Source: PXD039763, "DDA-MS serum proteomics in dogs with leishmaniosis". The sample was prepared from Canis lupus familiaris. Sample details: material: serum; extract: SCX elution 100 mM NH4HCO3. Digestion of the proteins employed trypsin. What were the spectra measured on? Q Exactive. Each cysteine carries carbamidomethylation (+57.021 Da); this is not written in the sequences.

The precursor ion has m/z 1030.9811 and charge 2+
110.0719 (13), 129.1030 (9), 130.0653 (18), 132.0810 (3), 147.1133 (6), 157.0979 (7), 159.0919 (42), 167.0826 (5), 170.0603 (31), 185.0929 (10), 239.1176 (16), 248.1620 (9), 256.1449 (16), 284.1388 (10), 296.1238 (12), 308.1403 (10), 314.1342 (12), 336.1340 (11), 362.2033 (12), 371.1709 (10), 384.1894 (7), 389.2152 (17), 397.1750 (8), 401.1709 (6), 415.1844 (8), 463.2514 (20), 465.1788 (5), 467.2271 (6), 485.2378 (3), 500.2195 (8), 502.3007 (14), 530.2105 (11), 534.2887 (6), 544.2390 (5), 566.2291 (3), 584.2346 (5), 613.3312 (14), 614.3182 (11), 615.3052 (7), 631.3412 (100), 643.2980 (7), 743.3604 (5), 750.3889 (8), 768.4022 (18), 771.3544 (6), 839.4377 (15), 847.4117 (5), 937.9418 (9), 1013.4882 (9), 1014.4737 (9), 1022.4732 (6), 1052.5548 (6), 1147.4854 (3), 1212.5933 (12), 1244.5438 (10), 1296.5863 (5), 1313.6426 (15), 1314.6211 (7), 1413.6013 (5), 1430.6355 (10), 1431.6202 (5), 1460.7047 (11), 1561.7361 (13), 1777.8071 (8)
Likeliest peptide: WPSETFTCNVAHPATNTK
P(correct): 99%
Runners-up: none close
Mods: only the fixed ones | Error: +2.7 ppm | Bonds covered: 16 of 17 | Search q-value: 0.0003 | Precursor neutral mass: 2059.948 Da | Stretches of unproven order: N9-V10
Matched peaks:
110.0719 13 immonium H
129.1030 9 y1-H2O
130.0653 18 ?
132.0810 3 ?
147.1133 6 y1
157.0979 7 PS-CO internal
159.0919 42 immonium W
167.0826 5 PS-H2O internal
170.0603 31 ?
185.0929 10 PS internal
239.1176 16 ?
248.1620 9 y2
256.1449 16 a2
284.1388 10 b2
296.1238 12 PSE-H2O internal
308.1403 10 ?
314.1342 12 PSE internal
336.1340 11 ?
362.2033 12 y3
371.1709 10 b3
384.1894 7 PATN internal
389.2152 17 ?
397.1750 8 ?
401.1709 6 ?
415.1844 8 PSET internal
463.2514 20 y4
465.1788 5 ?
467.2271 6 ?
485.2378 3 PATNT internal
500.2195 8 b4
502.3007 14 ?
530.2105 11 ?
534.2887 6 y5
544.2390 5 ?
566.2291 3 ?
584.2346 5 ?
613.3312 14 y6-H2O
614.3182 11 y6-NH3
615.3052 7 ?
631.3412 100 y6
643.2980 7 ?
743.3604 5 ?
750.3889 8 y7-H2O
768.4022 18 y7
771.3544 6 ?
839.4377 15 y8
847.4117 5 ?
937.9418 9 y17^2+
1013.4882 9 ?
1014.4737 9 ?
1022.4732 6 precursor-NH3^2+
1052.5548 6 y10
1147.4854 3 ?
1212.5933 12 y11
1244.5438 10 ?
1296.5863 5 y12-NH3
1313.6426 15 y12
1314.6211 7 ?
1413.6013 5 b12-NH3
1430.6355 10 b12
1431.6202 5 ?
1460.7047 11 y13
1561.7361 13 y14
1777.8071 8 y16